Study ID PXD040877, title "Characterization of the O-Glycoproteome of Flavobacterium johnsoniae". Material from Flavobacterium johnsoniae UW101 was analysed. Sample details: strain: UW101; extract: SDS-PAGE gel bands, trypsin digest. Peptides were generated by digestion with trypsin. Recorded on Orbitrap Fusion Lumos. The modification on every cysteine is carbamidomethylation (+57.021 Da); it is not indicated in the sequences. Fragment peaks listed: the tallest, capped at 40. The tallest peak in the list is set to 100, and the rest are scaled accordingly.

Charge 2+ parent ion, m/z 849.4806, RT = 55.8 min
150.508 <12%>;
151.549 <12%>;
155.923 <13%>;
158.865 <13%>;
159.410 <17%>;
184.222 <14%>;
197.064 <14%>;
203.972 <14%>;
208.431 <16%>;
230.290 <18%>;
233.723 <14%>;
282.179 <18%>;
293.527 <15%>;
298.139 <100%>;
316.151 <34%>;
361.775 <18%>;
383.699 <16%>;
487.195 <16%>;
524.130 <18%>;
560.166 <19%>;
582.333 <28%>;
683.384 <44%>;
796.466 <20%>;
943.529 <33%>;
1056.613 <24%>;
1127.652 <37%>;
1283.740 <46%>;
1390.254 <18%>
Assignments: y5 (582.333), y6 +T (683.384), y7 +L (796.466), y8 +F (943.529), y9 +L (1056.613), y10 +A (1127.652), y12 +GV (1283.740), b3 +DSL (316.151), b3-H2O (298.139)
Peptide matches: {"DSLVGVALFLTHLANK": "very high"}
Monoisotopic mass: 1696.9512 Da | Mass error: -2.7 ppm | Organism: Flavobacterium johnsoniae | Precursor neutral mass: 1696.947 Da | Stretches of unproven order: D1-L3, G5-V6, H12-K16